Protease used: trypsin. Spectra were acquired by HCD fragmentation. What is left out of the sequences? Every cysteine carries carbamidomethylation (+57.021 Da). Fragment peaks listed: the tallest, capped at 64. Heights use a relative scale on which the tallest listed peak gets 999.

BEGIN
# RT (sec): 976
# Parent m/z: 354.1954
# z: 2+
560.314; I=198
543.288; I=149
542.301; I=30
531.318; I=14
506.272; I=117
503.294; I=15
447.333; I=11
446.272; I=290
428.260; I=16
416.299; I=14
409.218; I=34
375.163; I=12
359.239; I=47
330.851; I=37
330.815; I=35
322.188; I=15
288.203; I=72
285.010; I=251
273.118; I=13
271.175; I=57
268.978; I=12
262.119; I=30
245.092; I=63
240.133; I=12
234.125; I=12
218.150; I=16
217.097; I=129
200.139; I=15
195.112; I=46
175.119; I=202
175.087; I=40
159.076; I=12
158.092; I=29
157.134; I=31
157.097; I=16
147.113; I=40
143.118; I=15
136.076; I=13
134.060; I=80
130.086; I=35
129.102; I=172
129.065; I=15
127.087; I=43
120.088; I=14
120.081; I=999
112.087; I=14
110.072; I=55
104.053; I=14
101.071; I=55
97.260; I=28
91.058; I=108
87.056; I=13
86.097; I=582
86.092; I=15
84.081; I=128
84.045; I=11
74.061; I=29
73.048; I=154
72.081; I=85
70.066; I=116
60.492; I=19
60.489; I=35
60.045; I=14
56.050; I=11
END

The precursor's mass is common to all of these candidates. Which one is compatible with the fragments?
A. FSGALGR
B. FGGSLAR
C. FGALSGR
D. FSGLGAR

Candidate B, FGGSLAR.

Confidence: fairly confident
Lower-ranked matches: FGGSALR [doubtful]
Matched peaks (first sequence): immonium F (120.081), immonium L/I (86.097), y4 (446.272), y1 (175.119), y6 (560.314), y6-17 (543.288), y3 (359.239), b3 (262.119), y6-18 (542.301), y1-17 (158.092), y4-18 (428.260), y5 (503.294), immonium R-17 (112.087), immonium S (60.045), a3 (234.125)